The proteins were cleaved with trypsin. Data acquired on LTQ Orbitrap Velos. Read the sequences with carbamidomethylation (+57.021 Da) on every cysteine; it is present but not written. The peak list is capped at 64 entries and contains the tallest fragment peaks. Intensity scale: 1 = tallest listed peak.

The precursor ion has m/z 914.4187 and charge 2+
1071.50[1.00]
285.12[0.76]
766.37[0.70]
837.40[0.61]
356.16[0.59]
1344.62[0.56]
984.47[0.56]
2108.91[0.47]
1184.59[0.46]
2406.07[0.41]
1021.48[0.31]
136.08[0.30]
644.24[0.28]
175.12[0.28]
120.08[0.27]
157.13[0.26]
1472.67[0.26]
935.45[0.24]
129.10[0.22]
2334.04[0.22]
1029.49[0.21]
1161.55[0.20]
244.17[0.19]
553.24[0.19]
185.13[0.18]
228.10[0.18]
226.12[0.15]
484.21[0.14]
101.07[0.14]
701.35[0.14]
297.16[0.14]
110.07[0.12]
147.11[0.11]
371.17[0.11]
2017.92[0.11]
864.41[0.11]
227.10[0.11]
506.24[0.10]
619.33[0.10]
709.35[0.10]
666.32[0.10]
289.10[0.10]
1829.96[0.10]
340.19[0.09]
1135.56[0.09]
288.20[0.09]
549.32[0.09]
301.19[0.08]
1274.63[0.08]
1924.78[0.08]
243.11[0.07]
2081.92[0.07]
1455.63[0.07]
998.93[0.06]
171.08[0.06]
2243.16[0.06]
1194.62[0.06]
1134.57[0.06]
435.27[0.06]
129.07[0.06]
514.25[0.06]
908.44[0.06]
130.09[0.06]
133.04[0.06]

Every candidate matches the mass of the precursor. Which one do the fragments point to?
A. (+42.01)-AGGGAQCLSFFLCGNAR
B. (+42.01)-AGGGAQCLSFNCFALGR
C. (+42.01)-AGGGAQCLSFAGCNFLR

(+42.01)-AGGGAQCLSFAGCNFLR, labeled C.

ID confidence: confident, 99%
Ions assigned: y1 = 175.12, y2 = 288.20, y3 = 435.27, y4 = 549.32, y5 = 709.35, y6 = 766.37, y7 = 837.40, y8 = 984.47, y9 = 1071.50, y10 = 1184.59, y11 = 1344.62, y12 = 1472.67, b2 = 171.08, b3 = 228.10, b4 = 285.12, b5 = 356.16, b6 = 484.21, b7 = 644.24, internal-GA = 129.07, internal-QC = 289.10, immonium Q = 101.07, immonium F = 120.08, immonium C(cam) = 133.04